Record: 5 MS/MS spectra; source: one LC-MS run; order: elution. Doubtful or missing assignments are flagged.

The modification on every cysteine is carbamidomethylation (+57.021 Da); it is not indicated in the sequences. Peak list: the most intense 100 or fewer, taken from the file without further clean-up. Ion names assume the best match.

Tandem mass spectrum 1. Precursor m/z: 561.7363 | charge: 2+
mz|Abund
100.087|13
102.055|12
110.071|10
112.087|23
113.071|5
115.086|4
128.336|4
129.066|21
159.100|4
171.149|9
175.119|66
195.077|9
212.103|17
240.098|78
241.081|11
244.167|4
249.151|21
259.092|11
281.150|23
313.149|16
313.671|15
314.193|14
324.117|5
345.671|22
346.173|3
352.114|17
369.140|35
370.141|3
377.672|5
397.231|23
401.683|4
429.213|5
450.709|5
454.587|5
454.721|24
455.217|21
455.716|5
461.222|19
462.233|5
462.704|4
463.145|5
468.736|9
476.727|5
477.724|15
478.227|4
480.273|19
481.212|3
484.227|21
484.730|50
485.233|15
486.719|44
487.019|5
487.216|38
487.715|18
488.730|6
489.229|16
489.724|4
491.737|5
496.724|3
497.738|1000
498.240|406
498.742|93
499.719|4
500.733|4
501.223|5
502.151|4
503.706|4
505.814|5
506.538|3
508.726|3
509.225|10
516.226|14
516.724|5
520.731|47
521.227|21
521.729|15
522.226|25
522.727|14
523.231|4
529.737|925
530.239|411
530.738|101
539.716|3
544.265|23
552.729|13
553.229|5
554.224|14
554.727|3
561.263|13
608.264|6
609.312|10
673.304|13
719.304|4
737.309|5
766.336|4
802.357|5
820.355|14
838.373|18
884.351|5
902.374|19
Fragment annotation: 175.119 [y1], 313.149 [y4++], 377.672 [y5++], 240.098 [b2], 369.140 [b3], 314.193 [y2-NH3], 461.222 [y3-NH3], 608.264 [y4-NH3], 281.150 [y4-CH4SO++], 737.309 [y5-NH3], 345.671 [y5-CH4SO++], 352.114 [b3-NH3], 884.351 [b7-CH4SO], 212.103 [a2], 529.737 [p-CH4SO++], 552.729 [p-H2O++], 102.055 [Imm-E], 112.087 [Imm-R-NH3], 346.173 [y5-CH4SO++ M+1], 370.141 [b3 M+1], 530.239 [p-CH4SO++ M+1], 530.738 [p-CH4SO++ M+2], 553.229 [p-H2O++ M+1]
Proposed sequence: [Gln->pyro-Glu]-QQEEM[Oxidation]M[Oxidation]RR, 0.90
Elemental formula: C42H71N15O17S2; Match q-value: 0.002; Protein match: Non-POU domain-containing octamer-binding protein (Nono, Q99K48); Residues: 360-367; Order not shown by the fragments: Q1-Q2, M5-R7

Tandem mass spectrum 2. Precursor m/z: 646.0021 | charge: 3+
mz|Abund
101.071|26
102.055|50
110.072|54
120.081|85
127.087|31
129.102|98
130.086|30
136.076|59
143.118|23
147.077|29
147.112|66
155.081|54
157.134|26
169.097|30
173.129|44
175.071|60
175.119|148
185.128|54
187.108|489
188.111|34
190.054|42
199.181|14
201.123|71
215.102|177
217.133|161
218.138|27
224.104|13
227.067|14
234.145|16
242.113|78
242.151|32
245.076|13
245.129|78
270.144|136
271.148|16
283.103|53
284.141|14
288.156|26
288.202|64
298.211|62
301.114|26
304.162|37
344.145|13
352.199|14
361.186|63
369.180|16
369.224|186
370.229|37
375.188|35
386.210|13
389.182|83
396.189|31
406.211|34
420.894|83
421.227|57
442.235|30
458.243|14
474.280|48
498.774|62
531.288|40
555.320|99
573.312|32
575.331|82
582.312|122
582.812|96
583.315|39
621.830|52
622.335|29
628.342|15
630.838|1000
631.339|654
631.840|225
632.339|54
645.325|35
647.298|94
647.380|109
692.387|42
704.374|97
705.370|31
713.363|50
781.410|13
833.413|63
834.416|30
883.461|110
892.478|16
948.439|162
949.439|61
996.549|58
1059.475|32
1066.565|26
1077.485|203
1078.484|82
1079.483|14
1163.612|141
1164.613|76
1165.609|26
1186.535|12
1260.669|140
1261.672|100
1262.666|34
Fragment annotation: 175.119 [y1], 369.224 [y3], 555.320 [y5], 692.387 [y6], 1066.565 [y10], 1163.612 [y11], 582.312 [y11++], 1260.669 [y12], 630.838 [y12++], 704.374 [y13++], 781.410 [y15++], 175.071 [b2], 288.156 [b3], 375.188 [b4], 352.199 [y3-NH3], 573.312 [y11-H2O++], 621.830 [y12-H2O++], 270.144 [b3-H2O], 147.077 [a2], 127.087 [internal GP-CO], 155.081 [internal GP], 169.097 [internal SV-H2O], 173.129 [internal SI-CO], 187.108 [internal SV], 201.123 [internal SI], 217.133 [internal PF-CO], 224.104 [internal SGP-H2O], 242.113 [internal SGP], 245.129 [internal PF], 369.180 [internal PPSS], 389.182 [internal SGPF], 110.072 [Imm-H], 120.081 [Imm-F], 188.111 [internal SV M+1], 218.138 [internal PF-CO M+1], 271.148 [b3-H2O M+1], 370.229 [y3 M+1], 582.812 [y11++ M+1], 583.315 [y11++ M+2], 622.335 [y12-H2O++ M+1], 631.339 [y12++ M+1], 631.840 [y12++ M+2], 632.339 [y12++ M+3], 1164.613 [y11 M+1], 1165.609 [y11 M+2], 1261.672 [y12 M+1], 1262.666 [y12 M+2]
Proposed sequence: SSISGPFPPSSSLHSVPPR, 0.99
Elemental formula: C86H134N24O27; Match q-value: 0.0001; Protein match: Rab11 family-interacting protein 5 (Rab11fip5, Q8R361); Residues: 356-374; Order not shown by the fragments: G5-P6, S10-L13, S15-V16
Probable co-eluting peptide: DVEDEETWIR [z=2] - 215.102 [b2], 288.202 [y2], 344.145 [b3], 474.280 [y3], 575.331 [y4], 833.413 [y6], 948.439 [y7], 1077.485 [y8]

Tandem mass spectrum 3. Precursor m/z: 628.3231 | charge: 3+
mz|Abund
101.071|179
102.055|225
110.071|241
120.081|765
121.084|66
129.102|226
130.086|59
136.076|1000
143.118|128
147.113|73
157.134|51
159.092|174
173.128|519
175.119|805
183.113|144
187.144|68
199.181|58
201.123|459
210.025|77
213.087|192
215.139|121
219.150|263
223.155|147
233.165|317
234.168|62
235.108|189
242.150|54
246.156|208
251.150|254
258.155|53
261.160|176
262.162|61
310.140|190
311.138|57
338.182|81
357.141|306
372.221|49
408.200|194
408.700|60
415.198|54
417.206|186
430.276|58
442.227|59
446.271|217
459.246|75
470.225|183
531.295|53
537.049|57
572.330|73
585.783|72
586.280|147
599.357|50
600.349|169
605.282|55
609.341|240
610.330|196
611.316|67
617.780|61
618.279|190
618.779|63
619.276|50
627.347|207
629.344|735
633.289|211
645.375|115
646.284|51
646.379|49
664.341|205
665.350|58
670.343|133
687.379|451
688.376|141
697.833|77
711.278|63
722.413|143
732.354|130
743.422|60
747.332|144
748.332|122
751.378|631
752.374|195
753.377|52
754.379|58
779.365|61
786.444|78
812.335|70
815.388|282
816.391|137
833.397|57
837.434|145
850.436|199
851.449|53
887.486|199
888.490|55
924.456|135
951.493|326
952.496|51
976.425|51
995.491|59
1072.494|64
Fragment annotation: 175.119 [y1], 246.156 [y2], 430.276 [y4], 664.341 [y6], 751.378 [y7], 850.436 [y8], 951.493 [y9], 201.123 [b2], 442.227 [b5], 670.343 [b7], 833.397 [b8], 600.349 [y6-CH4SO], 687.379 [y7-CH4SO], 786.444 [y8-CH4SO], 417.206 [y8-NH3++], 183.113 [b2-H2O], 815.388 [b8-H2O], 173.128 [a2], 357.141 [internal PGSD], 470.225 [internal PGSDI], 633.289 [internal PGSDIY], 136.076 [Imm-Y], 665.350 [y6 M+1], 752.374 [y7 M+1], 753.377 [y7 M+2], 816.391 [b8-H2O M+1], 952.496 [y9 M+1]
Proposed sequence: LSPGSDIYVTVSSM[Oxidation]ALAR, 0.99
Elemental formula: C81H135N21O28S; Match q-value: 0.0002; Protein match: Signal-induced proliferation-associated 1-like protein 1 (Sipa1l1, Q8C0T5); Residues: 1126-1143; Order not shown by the fragments: L1-S2, P3-S5, D6-I7, S13-M14, A15-L16

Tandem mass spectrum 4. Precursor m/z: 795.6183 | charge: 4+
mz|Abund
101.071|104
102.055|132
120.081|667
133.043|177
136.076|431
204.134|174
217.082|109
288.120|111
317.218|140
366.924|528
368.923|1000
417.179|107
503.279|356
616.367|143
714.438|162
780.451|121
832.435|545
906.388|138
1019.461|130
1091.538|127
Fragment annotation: 204.134 [y2], 317.218 [y3], 503.279 [y5], 616.367 [y6], 832.435 [y8], 1091.538 [y10], 217.082 [b2], 906.388 [b8], 1019.461 [b9], 288.120 [internal SEA], 101.071 [Imm-Q], 102.055 [Imm-E], 120.081 [Imm-F], 133.043 [Imm-C(cam)], 136.076 [Imm-Y]
Proposed sequence: SEEM[Oxidation]TLAQLFLQSEAAYCCVSELGELGK, 0.90
Elemental formula: C135H215N33O49S3; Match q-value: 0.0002; Protein match: V-type proton ATPase 116 kDa subunit a 1 (Atp6v0a1, Q9Z1G4); Residues: 7-34; Order not shown by the fragments: S1-E2, E3-Q8, F10-C18, C19-V20, S21-E22, G24-E25, G27-K28

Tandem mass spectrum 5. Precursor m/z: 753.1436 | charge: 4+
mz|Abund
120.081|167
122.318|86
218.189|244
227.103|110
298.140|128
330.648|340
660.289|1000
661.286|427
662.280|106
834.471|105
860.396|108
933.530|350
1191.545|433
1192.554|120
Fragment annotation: 660.289 [y5], 330.648 [y5++], 860.396 [y7], 1191.545 [y10], 834.471 [b8], 933.530 [b9], 227.103 [internal PE], 298.140 [internal PEA], 120.081 [Imm-F], 1192.554 [y10 M+1]
Proposed sequence: LPPLNIGEVLTLPEANFPSFSLPNCNR, 0.60; else other, 0.40

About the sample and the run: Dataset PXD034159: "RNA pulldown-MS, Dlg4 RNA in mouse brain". The sample derives from Mus musculus. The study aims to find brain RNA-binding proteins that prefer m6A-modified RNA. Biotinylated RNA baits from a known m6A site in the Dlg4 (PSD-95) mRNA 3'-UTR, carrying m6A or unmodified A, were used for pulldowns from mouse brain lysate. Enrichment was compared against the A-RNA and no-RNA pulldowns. Digestion of the proteins employed trypsin. MS instrument: Q Exactive HF.